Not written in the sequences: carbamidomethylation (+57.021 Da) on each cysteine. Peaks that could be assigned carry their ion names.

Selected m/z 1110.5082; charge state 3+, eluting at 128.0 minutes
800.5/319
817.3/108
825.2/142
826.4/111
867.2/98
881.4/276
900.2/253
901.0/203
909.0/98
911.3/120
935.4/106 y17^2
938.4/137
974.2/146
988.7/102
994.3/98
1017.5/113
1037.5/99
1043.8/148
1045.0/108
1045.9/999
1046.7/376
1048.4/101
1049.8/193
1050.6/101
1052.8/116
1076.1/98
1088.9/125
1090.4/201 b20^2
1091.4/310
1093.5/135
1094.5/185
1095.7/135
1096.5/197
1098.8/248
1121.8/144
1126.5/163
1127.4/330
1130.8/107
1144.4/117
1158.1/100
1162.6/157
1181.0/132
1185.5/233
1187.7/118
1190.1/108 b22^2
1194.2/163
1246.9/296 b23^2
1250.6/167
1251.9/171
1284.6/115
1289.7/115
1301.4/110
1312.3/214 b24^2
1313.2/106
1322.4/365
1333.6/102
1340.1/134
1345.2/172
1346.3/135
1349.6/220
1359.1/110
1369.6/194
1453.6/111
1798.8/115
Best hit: SVNSVGKIECVSAETTEDCIAKIMNGEADAM
Assignment confidence: toss-up, 60%
Next best: none in contention

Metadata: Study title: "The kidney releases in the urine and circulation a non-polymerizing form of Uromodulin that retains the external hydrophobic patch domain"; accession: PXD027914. Sample source (organism): Homo sapiens. The digesting enzyme was chymotrypsin. MS/MS fragmentation: CID. The fragment scans are low resolution (about ±0.5 m/z).